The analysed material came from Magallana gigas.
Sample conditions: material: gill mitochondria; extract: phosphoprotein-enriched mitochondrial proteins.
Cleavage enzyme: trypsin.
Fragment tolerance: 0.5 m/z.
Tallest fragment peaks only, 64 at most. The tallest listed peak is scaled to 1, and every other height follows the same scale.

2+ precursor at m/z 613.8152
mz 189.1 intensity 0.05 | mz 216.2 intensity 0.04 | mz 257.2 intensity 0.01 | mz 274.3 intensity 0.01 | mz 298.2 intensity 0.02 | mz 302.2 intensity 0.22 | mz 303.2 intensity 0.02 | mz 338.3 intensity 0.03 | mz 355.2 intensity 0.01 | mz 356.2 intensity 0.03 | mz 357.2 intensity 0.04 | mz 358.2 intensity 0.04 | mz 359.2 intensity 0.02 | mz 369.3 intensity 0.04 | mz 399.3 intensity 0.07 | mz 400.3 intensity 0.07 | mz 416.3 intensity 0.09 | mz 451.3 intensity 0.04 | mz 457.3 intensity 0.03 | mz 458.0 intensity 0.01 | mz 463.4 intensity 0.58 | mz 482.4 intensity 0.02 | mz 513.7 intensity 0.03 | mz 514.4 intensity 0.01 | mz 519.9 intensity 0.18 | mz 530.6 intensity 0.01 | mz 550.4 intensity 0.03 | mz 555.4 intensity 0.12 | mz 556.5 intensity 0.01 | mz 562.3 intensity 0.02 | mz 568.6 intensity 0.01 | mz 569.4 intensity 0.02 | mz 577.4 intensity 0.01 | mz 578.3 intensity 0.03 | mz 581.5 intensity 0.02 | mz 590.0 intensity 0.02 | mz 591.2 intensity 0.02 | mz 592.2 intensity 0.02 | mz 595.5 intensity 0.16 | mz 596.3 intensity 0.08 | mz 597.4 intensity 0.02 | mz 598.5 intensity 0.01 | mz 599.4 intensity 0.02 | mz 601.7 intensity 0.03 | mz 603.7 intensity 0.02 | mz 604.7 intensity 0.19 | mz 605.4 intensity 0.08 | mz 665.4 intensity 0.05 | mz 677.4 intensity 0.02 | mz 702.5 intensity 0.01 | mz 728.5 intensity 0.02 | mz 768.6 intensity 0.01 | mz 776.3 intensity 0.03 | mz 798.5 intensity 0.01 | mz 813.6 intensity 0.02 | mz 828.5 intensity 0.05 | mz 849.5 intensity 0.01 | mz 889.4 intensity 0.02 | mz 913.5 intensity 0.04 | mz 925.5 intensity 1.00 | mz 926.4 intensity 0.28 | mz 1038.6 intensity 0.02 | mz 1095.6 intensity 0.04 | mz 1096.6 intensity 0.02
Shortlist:
- MGLPYDVIYR - 99%
Modifications: none | Chemical formula: C57H87N13O15S | Monoisotopic mass: 1225.6165 Da | Cleavages seen: 8 of 9 | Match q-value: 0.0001 | Residues the ladder does not order: Y9-R10
Explained peaks:
mz 189.1 intensity 0.05 = b2 | mz 216.2 intensity 0.04 = unassigned | mz 257.2 intensity 0.01 = unassigned | mz 274.3 intensity 0.01 = unassigned | mz 298.2 intensity 0.02 = unassigned | mz 302.2 intensity 0.22 = b3 | mz 303.2 intensity 0.02 = unassigned | mz 338.3 intensity 0.03 = y2 | mz 355.2 intensity 0.01 = unassigned | mz 356.2 intensity 0.03 = unassigned | mz 357.2 intensity 0.04 = unassigned | mz 358.2 intensity 0.04 = unassigned | mz 359.2 intensity 0.02 = unassigned | mz 369.3 intensity 0.04 = unassigned | mz 399.3 intensity 0.07 = b4 | mz 400.3 intensity 0.07 = unassigned | mz 416.3 intensity 0.09 = unassigned | mz 451.3 intensity 0.04 = y3 | mz 457.3 intensity 0.03 = unassigned | mz 458.0 intensity 0.01 = unassigned | mz 463.4 intensity 0.58 = y7^2 | mz 482.4 intensity 0.02 = unassigned | mz 513.7 intensity 0.03 = unassigned | mz 514.4 intensity 0.01 = unassigned | mz 519.9 intensity 0.18 = y8^2 | mz 530.6 intensity 0.01 = unassigned | mz 550.4 intensity 0.03 = y4 | mz 555.4 intensity 0.12 = unassigned | mz 556.5 intensity 0.01 = unassigned | mz 562.3 intensity 0.02 = b5 | mz 568.6 intensity 0.01 = unassigned | mz 569.4 intensity 0.02 = unassigned | mz 577.4 intensity 0.01 = unassigned | mz 578.3 intensity 0.03 = unassigned | mz 581.5 intensity 0.02 = unassigned | mz 590.0 intensity 0.02 = unassigned | mz 591.2 intensity 0.02 = unassigned | mz 592.2 intensity 0.02 = unassigned | mz 595.5 intensity 0.16 = unassigned | mz 596.3 intensity 0.08 = unassigned | mz 597.4 intensity 0.02 = unassigned | mz 598.5 intensity 0.01 = unassigned | mz 599.4 intensity 0.02 = unassigned | mz 601.7 intensity 0.03 = unassigned | mz 603.7 intensity 0.02 = unassigned | mz 604.7 intensity 0.19 = parent-18^2 | mz 605.4 intensity 0.08 = unassigned | mz 665.4 intensity 0.05 = y5 | mz 677.4 intensity 0.02 = b6 | mz 702.5 intensity 0.01 = unassigned | mz 728.5 intensity 0.02 = unassigned | mz 768.6 intensity 0.01 = unassigned | mz 776.3 intensity 0.03 = b7 | mz 798.5 intensity 0.01 = unassigned | mz 813.6 intensity 0.02 = unassigned | mz 828.5 intensity 0.05 = y6 | mz 849.5 intensity 0.01 = unassigned | mz 889.4 intensity 0.02 = b8 | mz 913.5 intensity 0.04 = unassigned | mz 925.5 intensity 1.00 = y7 | mz 926.4 intensity 0.28 = y7+i | mz 1038.6 intensity 0.02 = unassigned | mz 1095.6 intensity 0.04 = y9 | mz 1096.6 intensity 0.02 = y9+i